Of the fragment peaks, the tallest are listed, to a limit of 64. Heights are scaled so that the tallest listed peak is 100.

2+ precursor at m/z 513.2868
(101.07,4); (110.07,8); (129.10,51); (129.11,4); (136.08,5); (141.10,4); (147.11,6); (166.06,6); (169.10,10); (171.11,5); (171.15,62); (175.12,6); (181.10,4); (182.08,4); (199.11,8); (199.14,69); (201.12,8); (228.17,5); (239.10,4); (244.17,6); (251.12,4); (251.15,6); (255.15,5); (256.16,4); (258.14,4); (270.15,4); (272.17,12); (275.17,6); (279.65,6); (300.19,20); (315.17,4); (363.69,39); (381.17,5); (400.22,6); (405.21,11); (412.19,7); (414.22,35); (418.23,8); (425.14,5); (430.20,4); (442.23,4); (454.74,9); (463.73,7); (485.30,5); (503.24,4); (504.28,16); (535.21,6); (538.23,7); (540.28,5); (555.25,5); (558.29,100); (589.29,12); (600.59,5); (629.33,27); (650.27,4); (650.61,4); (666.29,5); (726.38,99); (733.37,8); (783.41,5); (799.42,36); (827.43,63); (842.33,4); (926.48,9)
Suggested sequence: VVTPAPGEQK
Confidence: very high
Close rivals: nothing close
PTMs: none
Protein match: Copper amine oxidase N-terminal domain-containing protein (SAMN02745218_00905, A0A1M4WRH9)
Residues: 639-648
Peptide ends: one end was not made by the enzyme
Marked peaks:
imm. Q 101.07
y1-H2O 129.10
internal PA-CO 141.10
y1 147.11
internal PA 169.10
internal TP-CO 171.11
a2 171.15
internal TP-H2O 181.10
internal TP 199.11
b2 199.14
internal VT 201.12
y2-NH3 258.14
y2 275.17
y5^2+ 279.65
b3 300.19
y6^2+ 315.17
y7^2+ 363.69
y8-H2O^2+ 405.21
internal PGEQ 412.19
y8^2+ 414.22
y9-H2O^2+ 454.74
precursor-H2O^2+ 504.28
y5-H2O 540.28
y5 558.29
y6 629.33
y7 726.38
y8 827.43

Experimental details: Sample conditions: organism: Desulfofundulus kuznetsovii; strain: TPOSR; material: cells; genotype: wild type; treatment: electron donor: lactate (control); dose: 20 mM; time: mid-exponential phase; setting: 55 °C. Proteolysis was carried out with trypsin. These are HCD spectra acquired on Orbitrap Exploris 480.